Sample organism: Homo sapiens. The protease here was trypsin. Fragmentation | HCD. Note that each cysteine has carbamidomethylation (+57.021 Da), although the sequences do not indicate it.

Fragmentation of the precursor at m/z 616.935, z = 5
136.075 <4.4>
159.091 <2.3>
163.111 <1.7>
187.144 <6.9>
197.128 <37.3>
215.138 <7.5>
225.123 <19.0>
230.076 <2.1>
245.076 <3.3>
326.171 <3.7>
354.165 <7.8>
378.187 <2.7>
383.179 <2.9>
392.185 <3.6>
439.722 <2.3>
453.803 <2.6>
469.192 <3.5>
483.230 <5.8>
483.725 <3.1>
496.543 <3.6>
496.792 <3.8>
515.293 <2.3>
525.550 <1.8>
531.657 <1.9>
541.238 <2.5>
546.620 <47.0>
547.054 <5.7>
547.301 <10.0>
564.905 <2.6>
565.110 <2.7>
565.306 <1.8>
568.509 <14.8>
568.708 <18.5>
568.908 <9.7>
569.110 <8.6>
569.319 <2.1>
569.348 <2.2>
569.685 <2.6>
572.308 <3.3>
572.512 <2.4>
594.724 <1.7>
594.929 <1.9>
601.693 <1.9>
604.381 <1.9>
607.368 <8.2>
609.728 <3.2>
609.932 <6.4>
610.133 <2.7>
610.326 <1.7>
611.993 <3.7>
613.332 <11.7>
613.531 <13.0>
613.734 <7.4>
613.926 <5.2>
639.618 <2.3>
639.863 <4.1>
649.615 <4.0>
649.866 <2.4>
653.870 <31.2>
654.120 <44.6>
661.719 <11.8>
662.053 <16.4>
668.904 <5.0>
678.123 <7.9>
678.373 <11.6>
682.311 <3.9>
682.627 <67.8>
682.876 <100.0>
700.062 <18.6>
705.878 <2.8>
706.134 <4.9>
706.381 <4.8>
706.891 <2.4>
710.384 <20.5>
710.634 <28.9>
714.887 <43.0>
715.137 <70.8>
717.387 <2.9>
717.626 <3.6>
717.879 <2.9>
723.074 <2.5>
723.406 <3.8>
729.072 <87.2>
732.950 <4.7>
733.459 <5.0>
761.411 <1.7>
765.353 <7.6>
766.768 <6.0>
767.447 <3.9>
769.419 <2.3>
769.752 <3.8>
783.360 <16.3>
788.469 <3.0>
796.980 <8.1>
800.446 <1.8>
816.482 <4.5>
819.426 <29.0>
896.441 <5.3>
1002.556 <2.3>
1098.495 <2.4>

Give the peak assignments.
453.80 y7(2+), 604.38 y10(2+), 668.90 y11(2+), 732.95 y12(2+), 796.98 y13(2+), 531.66 y13(3+), 569.35 y14(3+), 607.37 y15(3+), 661.72 y16(3+), 700.06 y17(3+), 729.07 y18(3+), 766.77 y19(3+), 800.45 y20(3+), 594.72 y25(5+), 225.12 b2, 354.17 b3, 469.19 b4, 682.31 b6, 783.36 b7, 392.19 b7(2+), 896.44 b8, 1098.50 b10, 788.47 y13-17(2+), 765.35 b7-18, 383.18 b7-18(2+), 439.72 b8-18(2+), 483.23 b9-18(2+), 483.73 b9-17(2+), 541.24 b10-17(2+), 197.13 a2, 326.17 a3, 613.33 parent-18(5+), 613.53 parent-17(5+), 136.08 immonium Y, 569.69 y14(3+) M+1, 594.93 y25(5+) M+1, 613.73 parent-17(5+) M+1, 662.05 y16(3+) M+1, 733.46 y12(2+) M+1

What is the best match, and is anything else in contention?
[-17.0265]-QLEDGRTLSDYNIQKESTLHLVLRLR
Match confidence: 0.99